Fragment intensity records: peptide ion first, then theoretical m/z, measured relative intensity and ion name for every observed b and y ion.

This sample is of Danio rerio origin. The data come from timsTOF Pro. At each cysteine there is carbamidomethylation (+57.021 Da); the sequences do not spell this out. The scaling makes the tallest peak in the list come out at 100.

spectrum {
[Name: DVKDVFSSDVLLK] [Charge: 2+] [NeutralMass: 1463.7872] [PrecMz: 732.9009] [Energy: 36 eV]
#m/z	intensidade	atribuição
260.197	26	y2
373.281	100	y3
458.225	16	b4
557.293	95	b5
587.376	31	y5
674.408	71	y6
704.361	16	b6
761.440	84	y7
791.393	13	b7
878.425	53	b8
908.509	12	y8
993.452	13	b9
1007.577	78	y9
1092.521	49	b10
1122.604	53	y10
1205.605	36	b11
}

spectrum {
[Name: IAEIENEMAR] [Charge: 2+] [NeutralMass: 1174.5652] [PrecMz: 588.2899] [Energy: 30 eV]
#m/z	intensidade	atribuição
246.156	31	y2
314.171	53	b3
377.197	25	y3
427.255	23	b4
506.239	26	y4
556.298	6	b5
620.282	62	y5
749.325	100	y6
799.383	13	b7
862.409	72	y7
991.451	33	y8
1062.488	24	y9
}

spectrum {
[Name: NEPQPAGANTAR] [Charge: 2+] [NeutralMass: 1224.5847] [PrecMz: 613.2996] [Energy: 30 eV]
#m/z	intensidade	atribuição
244.093	29	b2
341.146	19	b3
461.247	20	y4
469.204	32	b4
532.284	25	y5
566.257	29	b5
589.305	25	y6
660.342	7	y7
757.395	100	y8
885.454	12	y9
982.506	36	y10
}

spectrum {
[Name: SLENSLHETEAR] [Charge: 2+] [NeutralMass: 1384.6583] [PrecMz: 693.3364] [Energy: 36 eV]
#m/z	intensidade	atribuição
246.156	19	y2
330.166	28	b3
375.199	16	y3
444.209	7	b4
476.246	39	y4
531.241	34	b5
605.289	44	y5
644.325	13	b6
742.348	100	y6
781.384	13	b7
855.432	21	y7
910.427	9	b8
942.464	16	y8
1011.474	6	b9
1056.507	23	y9
1140.517	14	b10
1185.549	7	y10
1211.554	10	b11
}

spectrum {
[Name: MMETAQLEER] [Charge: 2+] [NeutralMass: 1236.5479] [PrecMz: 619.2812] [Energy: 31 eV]
#m/z	intensidade	atribuição
263.088	100	b2
304.162	51	y2
392.131	97	b3
433.204	72	y3
493.179	77	b4
546.288	85	y4
564.216	87	b5
674.347	74	y5
692.274	67	b6
745.384	92	y6
846.432	95	y7
975.474	46	y8
}

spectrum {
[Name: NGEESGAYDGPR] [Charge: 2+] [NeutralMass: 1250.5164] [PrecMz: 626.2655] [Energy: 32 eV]
#m/z	intensidade	atribuição
301.114	100	b3
430.157	46	b4
444.220	27	y4
574.210	19	b6
607.283	23	y5
645.247	29	b7
678.321	51	y6
735.342	56	y7
822.374	20	y8
951.417	28	y9
}

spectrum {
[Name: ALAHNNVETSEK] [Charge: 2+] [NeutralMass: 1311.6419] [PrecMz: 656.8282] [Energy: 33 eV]
#m/z	intensidade	atribuição
276.155	36	y2
363.187	100	y3
393.224	57	b4
464.235	44	y4
507.267	46	b5
593.278	36	y5
621.310	72	b6
692.346	48	y6
720.379	38	b7
806.389	34	y7
849.421	73	b8
920.432	39	y8
1037.501	25	b10
1057.491	33	y9
1128.528	9	y10
1166.544	66	b11
}

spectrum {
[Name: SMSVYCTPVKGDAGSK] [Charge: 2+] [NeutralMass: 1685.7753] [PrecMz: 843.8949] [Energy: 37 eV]
#m/z	intensidade	atribuição
219.080	23	b2
291.166	19	y3
306.112	8	b3
362.203	100	y4
405.180	37	b4
477.230	15	y5
534.252	33	y6
568.244	30	b5
662.347	27	y7
728.274	7	b6
761.415	22	y8
829.322	20	b7
858.468	61	y9
959.516	35	y10
1119.546	8	y11
1282.610	15	y12
1468.710	22	y14
}

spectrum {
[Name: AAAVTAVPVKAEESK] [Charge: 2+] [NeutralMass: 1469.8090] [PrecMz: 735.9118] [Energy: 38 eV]
#m/z	intensidade	atribuição
214.119	61	b3
234.145	100	y2
313.187	53	b4
363.187	31	y3
414.235	97	b5
485.272	67	b6
492.230	43	y4
563.267	45	y5
584.340	56	b7
691.362	54	y6
790.430	54	y7
887.483	40	y8
979.594	12	b11
986.552	37	y9
1057.589	39	y10
1158.636	25	y11
1257.705	29	y12
1328.742	40	y13
}

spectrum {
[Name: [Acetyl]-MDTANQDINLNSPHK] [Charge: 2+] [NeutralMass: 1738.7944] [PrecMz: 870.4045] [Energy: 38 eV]
#m/z	intensidade	atribuição
284.172	32	y2
289.085	38	b2
381.224	99	y3
390.133	62	b3
461.170	82	b4
468.257	100	y4
575.213	43	b5
582.299	97	y5
695.383	39	y6
703.272	58	b6
809.426	69	y7
818.299	72	b7
922.510	14	y8
931.383	18	b8
1037.537	14	y9
1158.510	54	b10
1279.639	44	y11
1359.584	57	b12
}

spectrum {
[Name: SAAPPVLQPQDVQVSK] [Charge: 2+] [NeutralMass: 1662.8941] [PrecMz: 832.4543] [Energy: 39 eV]
#m/z	intensidade	atribuição
230.114	86	b3
234.145	54	y2
327.166	43	b4
333.213	51	y3
424.219	93	b5
461.272	58	y4
523.287	100	b6
560.340	66	y5
636.372	63	b7
675.367	25	y6
764.430	61	b8
803.426	39	y7
861.483	36	b9
900.479	64	y8
1028.537	27	y9
1104.568	23	b11
1141.621	24	y10
1203.637	42	b12
1240.690	23	y11
1337.742	10	y12
1434.795	37	y13
}

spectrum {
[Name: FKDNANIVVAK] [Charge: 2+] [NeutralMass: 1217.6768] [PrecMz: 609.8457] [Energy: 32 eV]
#m/z	intensidade	atribuição
218.150	24	y2
276.171	18	b2
317.218	46	y3
391.198	21	b3
416.287	36	y4
505.241	9	b4
529.371	13	y5
576.278	5	b5
643.414	29	y6
690.321	14	b6
714.451	27	y7
803.405	19	b7
828.494	29	y8
902.473	18	b8
943.521	100	y9
1001.541	7	b9
1071.616	4	y10
1072.579	1	b10
}